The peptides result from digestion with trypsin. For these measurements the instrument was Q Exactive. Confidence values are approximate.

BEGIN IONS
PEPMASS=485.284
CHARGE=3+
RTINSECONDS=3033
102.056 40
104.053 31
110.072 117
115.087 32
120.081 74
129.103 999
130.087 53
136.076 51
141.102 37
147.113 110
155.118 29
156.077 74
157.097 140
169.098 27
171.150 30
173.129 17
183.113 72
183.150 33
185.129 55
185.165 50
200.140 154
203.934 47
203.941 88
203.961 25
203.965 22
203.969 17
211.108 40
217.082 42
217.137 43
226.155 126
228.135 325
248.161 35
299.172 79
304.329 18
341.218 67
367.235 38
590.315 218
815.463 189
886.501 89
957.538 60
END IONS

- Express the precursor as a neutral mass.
  Neutral mass = 3 × (m/z − 1.00728) = 1452.830 Da.

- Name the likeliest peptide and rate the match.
  GVLNLAAPKPSASTK
Probability: 0.99
Competing matches: -

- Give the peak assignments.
  a2 129.103
y1-17 130.087
int AP-28 141.102
y1 147.113
b2 157.097
int AP 169.098
int LA 185.129
int LN-28 200.140
int PK 226.155
int LN 228.135
y2 248.161
int NLA 299.172
int LNL 341.218
y6 590.315
y8 815.463
y9 886.501
y10 957.538